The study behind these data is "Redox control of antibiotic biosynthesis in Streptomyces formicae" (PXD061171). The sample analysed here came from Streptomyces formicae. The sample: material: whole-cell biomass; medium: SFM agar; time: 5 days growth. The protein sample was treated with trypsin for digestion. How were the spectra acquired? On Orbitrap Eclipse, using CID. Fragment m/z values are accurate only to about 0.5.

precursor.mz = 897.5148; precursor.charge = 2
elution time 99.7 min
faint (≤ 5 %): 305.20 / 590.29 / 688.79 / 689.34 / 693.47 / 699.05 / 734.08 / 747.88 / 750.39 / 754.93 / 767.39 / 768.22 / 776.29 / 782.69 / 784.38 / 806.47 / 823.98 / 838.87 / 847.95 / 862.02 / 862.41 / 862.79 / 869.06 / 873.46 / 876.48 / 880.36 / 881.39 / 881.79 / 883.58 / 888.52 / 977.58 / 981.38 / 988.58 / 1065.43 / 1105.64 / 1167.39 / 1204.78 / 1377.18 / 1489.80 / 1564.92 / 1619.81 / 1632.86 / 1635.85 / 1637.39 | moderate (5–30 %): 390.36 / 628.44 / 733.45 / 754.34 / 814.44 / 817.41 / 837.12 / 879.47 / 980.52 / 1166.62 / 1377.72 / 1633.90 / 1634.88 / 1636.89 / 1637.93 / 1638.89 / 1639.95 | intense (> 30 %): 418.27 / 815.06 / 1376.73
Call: [+304.2071]-LPLWYQVSQSLR, 99%
Molecular formula: C78[13C]7H133N19[15N]2O21 | Mass error: -0.6 ppm | Matched intensity: 44% | Cleavages seen: 7 of 11 | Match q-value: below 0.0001 | Observed mass: 1793.015 Da | Stretches of unproven order: P2-L3, S8-L11
Annotation: [(1376.73, "y11"), (418.27, "b1"), (1166.62, "y9"), (980.52, "y8"), (390.36, "a1"), (814.44, "b4"), (817.41, "y7"), (628.44, "b3"), (888.52, "precursor-H2O 2+"), (977.58, "b5"), (1204.78, "b7"), (1105.64, "b6"), (590.29, "y5"), (1619.81, "b11"), (981.38, "y8 M+1"), (1489.80, "b10-NH3")]